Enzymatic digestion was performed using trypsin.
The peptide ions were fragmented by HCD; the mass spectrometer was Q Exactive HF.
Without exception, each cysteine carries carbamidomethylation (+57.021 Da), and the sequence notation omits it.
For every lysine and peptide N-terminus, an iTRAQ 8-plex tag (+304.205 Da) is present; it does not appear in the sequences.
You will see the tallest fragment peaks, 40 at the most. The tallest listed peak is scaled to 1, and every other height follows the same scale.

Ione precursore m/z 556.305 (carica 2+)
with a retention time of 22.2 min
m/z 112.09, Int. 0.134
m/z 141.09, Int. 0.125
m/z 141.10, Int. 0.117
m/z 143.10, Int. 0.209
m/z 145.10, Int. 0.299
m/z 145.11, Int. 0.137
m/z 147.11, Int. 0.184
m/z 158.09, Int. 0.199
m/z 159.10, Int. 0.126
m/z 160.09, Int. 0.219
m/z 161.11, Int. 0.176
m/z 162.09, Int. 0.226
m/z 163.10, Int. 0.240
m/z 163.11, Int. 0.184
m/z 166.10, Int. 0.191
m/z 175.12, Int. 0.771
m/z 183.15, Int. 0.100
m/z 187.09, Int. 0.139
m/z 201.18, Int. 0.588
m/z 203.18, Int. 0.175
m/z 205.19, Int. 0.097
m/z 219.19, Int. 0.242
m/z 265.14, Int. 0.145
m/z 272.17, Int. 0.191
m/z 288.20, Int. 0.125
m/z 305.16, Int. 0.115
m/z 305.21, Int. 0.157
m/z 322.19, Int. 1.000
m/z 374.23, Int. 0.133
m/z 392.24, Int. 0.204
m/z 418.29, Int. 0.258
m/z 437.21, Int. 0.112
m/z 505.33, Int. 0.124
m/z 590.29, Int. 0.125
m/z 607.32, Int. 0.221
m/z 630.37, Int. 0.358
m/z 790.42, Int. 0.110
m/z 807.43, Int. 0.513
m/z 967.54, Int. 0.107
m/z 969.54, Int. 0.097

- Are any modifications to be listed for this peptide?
  No.

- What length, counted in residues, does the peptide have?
  7 residues in total.

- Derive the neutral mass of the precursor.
  From (m/z − 1.00728) × 2 we get 1110.595 Da.

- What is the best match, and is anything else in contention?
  {"LAADDFR": "confident"}

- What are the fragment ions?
  y1 175.12
y2 322.19
y3 437.21
b1 418.29
b5 790.42
y1-NH3 158.09
y2-NH3 305.16
imm(R-NH3) 112.09
whole tag 305.21

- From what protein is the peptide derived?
  Keratin, type I cytoskeletal 14 (KRT14, P02533, Homo sapiens), residues 195 to 201 (not unique: other genes encoding it, 3).